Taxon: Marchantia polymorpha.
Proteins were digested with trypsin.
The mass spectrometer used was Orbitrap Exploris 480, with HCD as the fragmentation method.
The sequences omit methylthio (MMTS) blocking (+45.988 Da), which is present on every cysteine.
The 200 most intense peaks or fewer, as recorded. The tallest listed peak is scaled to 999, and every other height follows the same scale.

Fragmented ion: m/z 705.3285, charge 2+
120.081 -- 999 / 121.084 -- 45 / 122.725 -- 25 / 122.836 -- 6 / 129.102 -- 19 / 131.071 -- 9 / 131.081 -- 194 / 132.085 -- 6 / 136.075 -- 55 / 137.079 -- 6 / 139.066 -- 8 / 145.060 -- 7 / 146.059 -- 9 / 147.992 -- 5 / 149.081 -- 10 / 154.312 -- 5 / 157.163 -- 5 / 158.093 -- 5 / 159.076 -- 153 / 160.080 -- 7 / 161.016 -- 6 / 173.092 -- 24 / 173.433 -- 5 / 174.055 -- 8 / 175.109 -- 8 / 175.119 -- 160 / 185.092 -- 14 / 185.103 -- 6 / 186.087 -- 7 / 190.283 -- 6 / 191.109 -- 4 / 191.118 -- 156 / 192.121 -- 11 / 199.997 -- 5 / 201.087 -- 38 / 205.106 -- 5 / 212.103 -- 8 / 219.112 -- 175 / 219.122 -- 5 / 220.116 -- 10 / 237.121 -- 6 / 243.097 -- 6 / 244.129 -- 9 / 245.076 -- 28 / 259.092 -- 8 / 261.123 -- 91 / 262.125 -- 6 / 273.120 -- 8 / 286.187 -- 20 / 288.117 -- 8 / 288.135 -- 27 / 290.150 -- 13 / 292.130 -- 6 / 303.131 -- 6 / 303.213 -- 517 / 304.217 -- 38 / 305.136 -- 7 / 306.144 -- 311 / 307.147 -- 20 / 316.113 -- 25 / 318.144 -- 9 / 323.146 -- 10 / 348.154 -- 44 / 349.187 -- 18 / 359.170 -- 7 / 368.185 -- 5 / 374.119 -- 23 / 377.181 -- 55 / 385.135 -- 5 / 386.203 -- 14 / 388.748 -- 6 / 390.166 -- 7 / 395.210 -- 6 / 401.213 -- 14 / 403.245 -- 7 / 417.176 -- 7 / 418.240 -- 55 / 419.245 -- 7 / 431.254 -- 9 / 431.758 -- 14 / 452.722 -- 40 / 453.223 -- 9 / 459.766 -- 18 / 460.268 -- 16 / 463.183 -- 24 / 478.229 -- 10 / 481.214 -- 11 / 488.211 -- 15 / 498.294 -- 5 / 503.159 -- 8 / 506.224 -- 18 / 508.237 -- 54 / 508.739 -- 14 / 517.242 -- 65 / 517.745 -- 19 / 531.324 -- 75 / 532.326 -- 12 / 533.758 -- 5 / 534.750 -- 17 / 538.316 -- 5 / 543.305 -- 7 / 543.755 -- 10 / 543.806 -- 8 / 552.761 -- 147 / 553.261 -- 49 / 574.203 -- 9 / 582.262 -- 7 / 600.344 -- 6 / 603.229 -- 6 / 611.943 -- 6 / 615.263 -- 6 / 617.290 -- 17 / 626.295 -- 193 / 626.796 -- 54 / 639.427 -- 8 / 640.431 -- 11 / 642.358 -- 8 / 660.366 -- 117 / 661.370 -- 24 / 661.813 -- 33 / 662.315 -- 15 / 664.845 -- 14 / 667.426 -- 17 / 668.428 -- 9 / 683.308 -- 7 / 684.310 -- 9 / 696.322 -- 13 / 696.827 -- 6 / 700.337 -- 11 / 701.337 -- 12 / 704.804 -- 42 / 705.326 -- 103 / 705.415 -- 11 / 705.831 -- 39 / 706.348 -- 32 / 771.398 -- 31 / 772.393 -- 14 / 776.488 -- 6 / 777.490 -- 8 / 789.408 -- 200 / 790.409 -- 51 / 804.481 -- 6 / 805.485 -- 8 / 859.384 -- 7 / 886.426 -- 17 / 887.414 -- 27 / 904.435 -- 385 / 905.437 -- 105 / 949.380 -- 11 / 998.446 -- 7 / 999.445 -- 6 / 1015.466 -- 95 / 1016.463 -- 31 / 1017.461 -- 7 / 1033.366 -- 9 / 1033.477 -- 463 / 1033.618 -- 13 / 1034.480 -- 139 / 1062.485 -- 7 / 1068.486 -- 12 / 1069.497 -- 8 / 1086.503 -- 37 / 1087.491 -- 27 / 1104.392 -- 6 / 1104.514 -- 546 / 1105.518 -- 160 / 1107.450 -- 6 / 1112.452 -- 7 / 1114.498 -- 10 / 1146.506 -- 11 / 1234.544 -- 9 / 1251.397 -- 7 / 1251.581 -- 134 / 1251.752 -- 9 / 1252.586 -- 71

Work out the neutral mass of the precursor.
1408.642 Da, which is the difference m/z − 1.00728 multiplied by 2.

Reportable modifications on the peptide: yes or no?
No, there is none to report.

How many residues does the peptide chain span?
The peptide has 12 residues.

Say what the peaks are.
120.081 = Imm-F, 1104.514 = y9, 303.213 = y2, 1033.477 = y8, 904.435 = y7, 306.144 = b3, 789.408 = y6, 131.081 = a2, 626.295 = y10++, 219.112 = int(AF), 1105.518 = y9 isotope, 175.119 = y1, 191.118 = int(AF-CO), 159.076 = b2, 552.761 = y9++, 1034.480 = y8 isotope, 1251.581 = y10, 660.366 = y5, 905.437 = y7 isotope, 705.326 = p++, 1015.466 = y8-H2O, 531.324 = y4, 1252.586 = y10 isotope, 517.242 = y8++, 377.181 = b4, 418.240 = y3, 626.796 = y10++ isotope, 508.237 = y8-H2O++, 790.409 = y6 isotope, 553.261 = y9++ isotope, 121.084 = Imm-F isotope, 348.154 = int(FAE), 452.722 = y7++, 705.831 = p++ isotope, 304.217 = y2 isotope, 201.087 = int(AE), 1086.503 = y9-H2O, 661.813 = y11++, 1016.463 = y8-H2O isotope, 771.398 = y6-H2O, 245.076 = int(ED), 887.414 = y7-NH3, 1087.491 = y9-NH3, 288.135 = b3-H2O, 316.113 = int(AED), 173.092 = int(AE-CO), 661.370 = y5 isotope, 463.183 = int(FAED), 374.119 = int(EDE), 307.147 = b3 isotope, 286.187 = y2-NH3, 517.745 = y8++ isotope, 349.187 = a4, 506.224 = b5, 617.290 = y10-H2O++, 886.426 = y7-H2O, 662.315 = y11++ isotope, 488.211 = b5-H2O, 508.739 = y8-H2O++ isotope, 401.213 = y3-NH3, 386.203 = y6-H2O++, 290.150 = int(AFA), 696.322 = p-H2O++, 532.326 = y4 isotope, 192.121 = int(AF-CO) isotope, 478.229 = a5, 543.755 = y9-H2O++, 220.116 = int(AF) isotope, 244.129 = int(DK), 453.223 = y7++ isotope, 259.092 = int(EE), 503.159 = int(EDEE), 642.358 = y5-H2O, 359.170 = b4-H2O, 419.245 = y3 isotope, 160.080 = b2 isotope, 1017.461 = y8-H2O 2nd isotope, 132.085 = a2 isotope, 395.210 = y6++, 696.827 = p-H2O++ isotope, 1107.450 = b10, 158.093 = y1-NH3

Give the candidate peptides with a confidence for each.
SAFAEDEELDKR
Confidence: confident
Alternative assignments: none

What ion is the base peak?
m/z 120.081 is labelled Imm-F, which refers to the immonium ion of phenylalanine.

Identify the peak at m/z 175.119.
That's y1 at m/z 175.119, in other words the last residue (R), charge 1+.

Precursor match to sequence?
Referenced to the computed m/z of 705.3308, the error is -3.3 ppm.

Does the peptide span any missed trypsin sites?
1, C-terminal to K11.